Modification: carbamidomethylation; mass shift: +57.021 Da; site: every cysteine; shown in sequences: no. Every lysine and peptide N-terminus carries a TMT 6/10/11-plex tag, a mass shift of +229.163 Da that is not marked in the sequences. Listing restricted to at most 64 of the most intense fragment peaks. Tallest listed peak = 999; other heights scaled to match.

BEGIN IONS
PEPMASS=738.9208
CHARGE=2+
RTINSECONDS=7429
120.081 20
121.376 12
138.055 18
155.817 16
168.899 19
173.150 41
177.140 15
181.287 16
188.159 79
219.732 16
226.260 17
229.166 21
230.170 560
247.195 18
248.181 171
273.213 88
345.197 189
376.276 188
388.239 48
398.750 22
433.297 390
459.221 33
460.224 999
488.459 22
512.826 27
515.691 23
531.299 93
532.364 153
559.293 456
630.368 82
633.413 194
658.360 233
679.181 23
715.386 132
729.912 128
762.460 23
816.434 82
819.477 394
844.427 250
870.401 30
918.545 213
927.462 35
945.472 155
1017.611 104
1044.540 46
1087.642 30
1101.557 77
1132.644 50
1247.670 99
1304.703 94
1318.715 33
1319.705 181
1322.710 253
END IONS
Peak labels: [(376.276, "y1+ +K"), (433.297, "y2+ +G"), (532.364, "y3+ +V"), (633.413, "y4+ +T"), (762.460, "y5+ +E"), (819.477, "y6+ +G"), (918.545, "y7+ +V"), (1017.611, "y8+ +V"), (1132.644, "y9+ +D"), (345.197, "b1+ +D"), (460.224, "b2+ +D"), (559.293, "b3+ +V"), (658.360, "b4+ +V"), (715.386, "b5+ +G"), (844.427, "b6+ +E"), (945.472, "b7+ +T"), (1044.540, "b8+ +V"), (1101.557, "b9+ +G"), (927.462, "b7-H2O+"), (531.299, "a3+"), (630.368, "a4+"), (816.434, "a6+"), (729.912, "p-H2O++"), (230.170, "cleaved tag")]
Peptide matches:
* DDVVGETVGK, probability 99%
Modifications: only the fixed ones
Elemental formula: C58[13C]8H111N13[15N]2O22
Monoisotopic mass: 1475.8237 Da
Matched intensity: 78%
Cleavages seen: 9 of 9
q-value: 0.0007
From protein: Microtubule-associated protein 4 (MAP4, P27816)
Observed mass: 1475.827 Da

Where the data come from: The sample comes from Homo sapiens. Experimental condition: material: lung tissue; clinical group: never-smoker lung adenocarcinoma without EGFR or ALK alteration; extract: tryptic peptides, high-pH reversed-phase fraction, global proteome; fraction: 19. The sample was digested using trypsin. Measured on Q Exactive (HCD).